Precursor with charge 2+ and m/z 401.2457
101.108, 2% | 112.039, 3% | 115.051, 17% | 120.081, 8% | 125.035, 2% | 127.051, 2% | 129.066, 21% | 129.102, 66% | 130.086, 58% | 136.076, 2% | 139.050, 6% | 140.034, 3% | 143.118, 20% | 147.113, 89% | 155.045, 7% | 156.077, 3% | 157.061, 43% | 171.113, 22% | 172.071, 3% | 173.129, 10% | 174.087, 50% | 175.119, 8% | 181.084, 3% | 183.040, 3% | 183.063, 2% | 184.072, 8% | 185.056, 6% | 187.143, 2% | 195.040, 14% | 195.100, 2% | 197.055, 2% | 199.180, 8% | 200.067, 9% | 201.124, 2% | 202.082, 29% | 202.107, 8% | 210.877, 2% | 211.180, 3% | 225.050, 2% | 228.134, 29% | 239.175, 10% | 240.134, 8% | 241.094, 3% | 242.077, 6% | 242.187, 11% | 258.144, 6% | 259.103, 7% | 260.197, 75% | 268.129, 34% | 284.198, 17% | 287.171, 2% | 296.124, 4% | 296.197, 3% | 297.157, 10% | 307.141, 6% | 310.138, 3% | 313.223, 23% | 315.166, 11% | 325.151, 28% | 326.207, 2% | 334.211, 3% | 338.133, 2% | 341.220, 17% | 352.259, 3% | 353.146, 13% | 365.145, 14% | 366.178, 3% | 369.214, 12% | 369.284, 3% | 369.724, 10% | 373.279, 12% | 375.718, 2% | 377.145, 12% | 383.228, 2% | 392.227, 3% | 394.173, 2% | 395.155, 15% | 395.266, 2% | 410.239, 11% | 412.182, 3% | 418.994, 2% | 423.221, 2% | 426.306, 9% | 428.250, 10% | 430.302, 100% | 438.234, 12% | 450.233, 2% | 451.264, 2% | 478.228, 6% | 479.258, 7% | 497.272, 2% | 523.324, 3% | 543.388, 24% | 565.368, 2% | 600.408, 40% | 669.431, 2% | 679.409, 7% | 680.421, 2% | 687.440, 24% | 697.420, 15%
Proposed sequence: NSGLGLLK, near certain
Modifications: none
Chemical formula: C35H64N10O11
Precursor error: +1.6 ppm
Explained intensity: 59%
Bond coverage: 7 of 7
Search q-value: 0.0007
Protein's organism: Phaeodactylum tricornutum
Order not fixed by the main ion series: none
Peak assignments: y(4) at 430.302; y(1) at 147.113; y(2) at 260.197; y(1)-H2O at 129.102; y(1)-NH3 at 130.086; a(2) at 174.087; y(6) at 600.408; b(2) at 202.082; internal GLG at 228.134; y(7) at 687.440; y(5) at 543.388; internal GL at 171.113; internal GL-CO at 143.118; internal LGL at 284.198; internal GLGL at 341.220; y(3) at 373.279; y(2)-H2O at 242.187; internal SGLG at 315.166; internal SGL-H2O at 240.134; b(2)-H2O at 184.072; b(3) at 259.103; internal SGL at 258.144; b(3)-NH3 at 242.077; b(2)-NH3 at 185.056; b(5)-NH3 at 412.182; b(3)-H2O at 241.094; Imm-K at 101.108; y(7)-H2O at 669.431

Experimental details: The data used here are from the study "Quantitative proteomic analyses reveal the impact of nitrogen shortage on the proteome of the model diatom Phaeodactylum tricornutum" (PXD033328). Sample organism: Phaeodactylum tricornutum. Experimental condition: strain: Pt1 CCMP2561; material: cells; time: 7 days. enzyme=trypsin. Recorded with HCD fragmentation (instrument: Q Exactive HF).